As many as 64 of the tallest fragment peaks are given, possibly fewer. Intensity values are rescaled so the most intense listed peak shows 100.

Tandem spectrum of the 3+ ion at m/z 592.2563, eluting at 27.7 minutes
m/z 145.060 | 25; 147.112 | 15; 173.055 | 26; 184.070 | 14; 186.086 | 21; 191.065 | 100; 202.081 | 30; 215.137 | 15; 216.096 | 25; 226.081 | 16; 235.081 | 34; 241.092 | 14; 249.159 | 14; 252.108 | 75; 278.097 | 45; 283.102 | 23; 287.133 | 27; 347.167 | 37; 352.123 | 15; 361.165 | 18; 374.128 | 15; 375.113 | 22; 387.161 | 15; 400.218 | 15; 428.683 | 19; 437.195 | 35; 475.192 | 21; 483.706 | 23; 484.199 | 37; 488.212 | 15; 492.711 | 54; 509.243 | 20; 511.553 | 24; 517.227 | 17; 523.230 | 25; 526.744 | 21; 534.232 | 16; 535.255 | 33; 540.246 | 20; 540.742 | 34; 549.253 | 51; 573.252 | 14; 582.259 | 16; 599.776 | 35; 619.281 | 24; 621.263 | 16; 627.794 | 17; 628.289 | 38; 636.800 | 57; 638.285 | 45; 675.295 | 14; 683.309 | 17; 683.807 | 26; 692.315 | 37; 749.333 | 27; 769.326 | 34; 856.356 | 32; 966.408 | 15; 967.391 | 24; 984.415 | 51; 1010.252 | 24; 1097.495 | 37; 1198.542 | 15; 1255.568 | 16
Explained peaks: 145.060 [internal-SG], 173.055 [y2-H2O+], 184.070 [internal-NS-H2O], 186.086 [internal-GQ], 191.065 [y2+], 202.081 [internal-NS], 215.137 [internal-LT], 216.096 [internal-SQ], 235.081 [b2-NH3+], 252.108 [b2+], 278.097 [y3+], 287.133 [internal-TGQ], 374.128 [y4-H2O+], 375.113 [y4-NH3+], 387.161 [internal-GQNS], 400.218 [internal-QLTG], 428.683 [b7++], 483.706 [b8-H2O++], 484.199 [b8-NH3++], 492.711 [b8++], 509.243 [b4+], 540.246 [b9-H2O++], 540.742 [b9-NH3++], 549.253 [b9++], 599.776 [b10++], 619.281 [b11-H2O++], 621.263 [b5-NH3+], 628.289 [b11++], 638.285 [b5+], 683.309 [b12-H2O++], 683.807 [b12-NH3++], 692.315 [b12++], 749.333 [b13++], 769.326 [b6+], 856.356 [b7+], 966.408 [b8-H2O+], 967.391 [b8-NH3+], 984.415 [b8+], 1097.495 [b9+], 1198.542 [b10+], 1255.568 [b11+]
Rank 1: NHKEEMSQLTGQNSGD (0.99)
Modified residues: none
Formula: C69H111N23O30S
Error: -6.6 ppm
Matched intensity: 71%
Cleavages seen: 12 of 15
Protein match: Keratin, type I cytoskeletal 9 (KRT9, P35527)
Position in protein: 291-306
Stretches of unproven order: N1-H2, K3-E4, G15-D16

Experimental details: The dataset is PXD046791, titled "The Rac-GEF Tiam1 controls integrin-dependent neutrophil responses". The sample is from Mus musculus. Conditions of this sample: material: neutrophils; treatment: fMLP; bait GST-Rac1-G15A; extract: GST-Rac1-G15A pull-down, high-pH reversed-phase fractions. Digested with trypsin. MS2 spectra: HCD, acquired on Orbitrap Fusion Lumos.